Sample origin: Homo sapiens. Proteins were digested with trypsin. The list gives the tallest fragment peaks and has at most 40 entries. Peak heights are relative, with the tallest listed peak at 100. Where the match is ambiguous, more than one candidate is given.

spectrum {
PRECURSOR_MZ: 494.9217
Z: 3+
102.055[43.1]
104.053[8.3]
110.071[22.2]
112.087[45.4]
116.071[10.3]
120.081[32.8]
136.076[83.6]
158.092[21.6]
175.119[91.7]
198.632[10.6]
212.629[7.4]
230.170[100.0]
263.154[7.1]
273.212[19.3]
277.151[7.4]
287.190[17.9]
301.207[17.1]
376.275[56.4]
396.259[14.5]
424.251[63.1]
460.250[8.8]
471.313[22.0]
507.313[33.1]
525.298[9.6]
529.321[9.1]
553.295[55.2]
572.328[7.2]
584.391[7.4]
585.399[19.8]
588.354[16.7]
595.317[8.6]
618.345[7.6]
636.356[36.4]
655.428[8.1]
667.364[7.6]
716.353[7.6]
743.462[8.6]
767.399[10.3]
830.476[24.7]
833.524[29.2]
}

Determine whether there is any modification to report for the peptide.
Yes, the following: a TMT 6/10/11-plex tag on the N-terminus and a TMT 6/10/11-plex tag on K8.

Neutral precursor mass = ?
1481.743 Da, i.e. (m/z − 1.00728) × 3.

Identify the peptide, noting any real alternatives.
  (+229.16)-GHEYMEMK(+229.16), probability 99%

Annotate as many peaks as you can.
[(102.055, "immonium E"), (104.053, "immonium M"), (110.071, "immonium H"), (136.076, "immonium Y"), (212.629, "b2(2+)"), (230.170, "tag ion"), (277.151, "b3(2+)"), (287.190, "b1"), (376.275, "y1"), (396.259, "a2"), (424.251, "b2"), (507.313, "y2"), (525.298, "a3"), (553.295, "b3"), (618.345, "y3-H2O"), (636.356, "y3"), (716.353, "b4"), (767.399, "y4")]